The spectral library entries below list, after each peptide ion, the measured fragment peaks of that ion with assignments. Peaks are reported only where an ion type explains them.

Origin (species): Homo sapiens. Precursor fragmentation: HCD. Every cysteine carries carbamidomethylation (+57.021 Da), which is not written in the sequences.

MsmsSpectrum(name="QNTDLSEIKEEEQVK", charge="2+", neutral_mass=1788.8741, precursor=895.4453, ms2={129.102: (84, "y1-H2O"), 130.086: (9, "y1-NH3"), 147.112: (60, "y1"), 225.097: (17, "b2-H2O"), 226.081: (57, "b2-NH3"), 228.133: (14, "internal QV"), 243.109: (45, "b2"), 246.181: (52, "y2"), 327.129: (17, "b3-NH3"), 356.229: (15, "y3-H2O"), 374.240: (14, "y3"), 441.170: (59, "b4-H2O"), 442.155: (100, "b4-NH3"), 459.184: (20, "b4"), 503.283: (18, "y4"), 555.242: (18, "b5-NH3"), 632.326: (19, "y5"), 641.295: (12, "b6-H2O"), 743.363: (67, "y6-H2O"), 761.368: (46, "y6"), 886.435: (65, "precursor-H2O 2+"), 889.466: (73, "y7"), 1002.547: (44, "y8"), 1131.585: (37, "y9"), 1218.615: (88, "y10")})
Estimated confidence: 99%

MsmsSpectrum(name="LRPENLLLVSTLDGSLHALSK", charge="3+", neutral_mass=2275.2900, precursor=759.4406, ms2={175.120: (5, "b3-H2O 2+"), 187.145: (13, "internal TL-CO"), 199.108: (4, "internal PE-CO"), 201.125: (5, "y4-NH3 2+"), 209.104: (14, "internal HA"), 215.140: (6, "internal TL"), 227.104: (4, "internal PE"), 227.176: (4, "internal LL"), 234.146: (15, "y2"), 251.151: (4, "internal LH"), 253.166: (10, "b2-NH3"), 272.162: (5, "internal ALS"), 286.140: (19, "internal LDG"), 322.188: (10, "internal LHA"), 347.231: (5, "y3"), 362.211: (10, "b6 2+"), 418.270: (13, "y4"), 418.755: (15, "b7 2+"), 475.297: (12, "b8 2+"), 524.832: (4, "b9 2+"), 555.327: (22, "y5"), 610.333: (27, "b5"), 695.423: (14, "a6"), 723.417: (74, "b6"), 755.446: (4, "y7"), 812.469: (31, "y8"), 836.505: (100, "b7"), 927.495: (49, "y9"), 949.591: (85, "b8"), 1020.662: (5, "a9"), 1040.578: (25, "y10"), 1048.664: (16, "b9"), 1117.677: (11, "b10-H2O"), 1141.634: (19, "y11"), 1228.663: (44, "y12"), 1464.848: (5, "b13")})
Estimated confidence: 99%

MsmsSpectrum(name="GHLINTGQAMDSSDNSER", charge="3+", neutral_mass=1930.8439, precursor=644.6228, ms2={101.071: (5, "imm. Q"), 104.053: (21, "imm. M"), 110.072: (10, "imm. H"), 175.119: (11, "y1"), 186.087: (3, "internal GQ"), 195.087: (5, "b2"), 247.075: (4, "internal MD"), 287.135: (3, "y2-NH3"), 308.171: (11, "b3"), 338.183: (6, "b7-H2O 2+"), 347.188: (3, "b7 2+"), 402.210: (12, "b8-H2O 2+"), 402.702: (4, "b8-NH3 2+"), 411.215: (6, "b8 2+"), 421.255: (9, "b4"), 437.729: (4, "b9-H2O 2+"), 446.735: (18, "b9 2+"), 505.235: (10, "y4"), 535.298: (9, "b5"), 620.263: (20, "y5"), 636.346: (5, "b6"), 675.358: (3, "b7-H2O"), 693.367: (10, "b7"), 707.294: (29, "y6"), 794.327: (53, "y7"), 804.395: (3, "b8-NH3"), 821.426: (32, "b8"), 875.436: (3, "b9-NH3"), 891.342: (14, "y8-H2O"), 892.462: (38, "b9"), 909.354: (100, "y8"), 1022.383: (4, "y9-H2O"), 1040.393: (38, "y9"), 1111.431: (27, "y10")})
Estimated confidence: 99%